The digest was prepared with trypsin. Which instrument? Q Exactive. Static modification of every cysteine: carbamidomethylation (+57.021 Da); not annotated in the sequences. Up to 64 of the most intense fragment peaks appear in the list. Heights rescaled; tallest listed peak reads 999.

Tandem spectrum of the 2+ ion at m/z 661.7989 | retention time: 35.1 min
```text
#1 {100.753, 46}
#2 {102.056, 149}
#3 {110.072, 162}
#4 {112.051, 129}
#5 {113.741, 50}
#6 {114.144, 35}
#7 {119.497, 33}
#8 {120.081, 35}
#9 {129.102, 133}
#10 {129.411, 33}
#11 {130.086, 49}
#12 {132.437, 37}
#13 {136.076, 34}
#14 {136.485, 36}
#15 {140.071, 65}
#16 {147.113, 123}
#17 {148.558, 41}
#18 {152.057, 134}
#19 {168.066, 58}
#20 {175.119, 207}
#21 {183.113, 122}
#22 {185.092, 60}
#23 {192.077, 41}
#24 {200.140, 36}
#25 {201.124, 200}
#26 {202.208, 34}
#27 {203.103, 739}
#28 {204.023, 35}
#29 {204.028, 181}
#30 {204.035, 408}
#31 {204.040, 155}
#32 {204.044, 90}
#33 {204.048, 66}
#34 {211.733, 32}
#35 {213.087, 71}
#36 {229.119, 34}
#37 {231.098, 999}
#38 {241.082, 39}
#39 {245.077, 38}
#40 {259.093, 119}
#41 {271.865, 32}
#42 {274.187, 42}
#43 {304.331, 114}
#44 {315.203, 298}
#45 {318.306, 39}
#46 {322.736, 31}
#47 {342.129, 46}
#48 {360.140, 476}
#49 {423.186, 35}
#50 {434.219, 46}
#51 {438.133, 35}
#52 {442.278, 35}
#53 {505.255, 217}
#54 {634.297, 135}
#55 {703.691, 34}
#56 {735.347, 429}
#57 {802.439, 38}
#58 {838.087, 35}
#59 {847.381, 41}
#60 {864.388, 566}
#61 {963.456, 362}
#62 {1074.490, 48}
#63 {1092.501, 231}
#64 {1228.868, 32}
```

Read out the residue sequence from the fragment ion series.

The precursor m/z of 661.7989 at charge 2+ translates to a neutral mass of 1321.583 Da.

y ions: C-terminus first, starting mass water plus a proton (19.018):
y1 175.119: +156.101 = R
y2 274.187: +99.068 = V
y3 434.219: +160.032 = C(+57.02)
y4 505.255: +71.036 = A
y5 634.297: +129.042 = E
y6 735.347: +101.050 = T
y7 864.388: +129.041 = E
y8 963.456: +99.068 = V
y9 1092.501: +129.045 = E
What remains between the final y ion and the whole peptide (MH+)? 230.09 = possibly E + T, or M + V (order not shown)

The b ladder begins at 1.007 (a proton) and is read from the N-terminus:
b2 231.098: +230.091 = possibly E + T, or M + V (order not shown)
b3 360.140: +129.042 = E

That gives <230.091>EVETEACVR; these steps do not settle the rest.

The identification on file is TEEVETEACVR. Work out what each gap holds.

TE weighs 230.090, for the gap of 230.091.
The peptide's calculated mass is 1321.582 Da.

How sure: 99%
Ions assigned:
m/z 102.06: imm(E)
m/z 175.12: y(1)
m/z 201.12: EV-CO internal
m/z 203.10: a(2)
m/z 213.09: b(2)-H2O
m/z 229.12: EV internal
m/z 231.10: b(2)
m/z 241.08: EE-H2O internal
m/z 259.09: EE internal
m/z 274.19: y(2)
m/z 342.13: b(3)-H2O
m/z 360.14: b(3)
m/z 434.22: y(3)
m/z 505.26: y(4)
m/z 634.30: y(5)
m/z 735.35: y(6)
m/z 864.39: y(7)
m/z 963.46: y(8)
m/z 1074.49: y(9)-H2O
m/z 1092.50: y(9)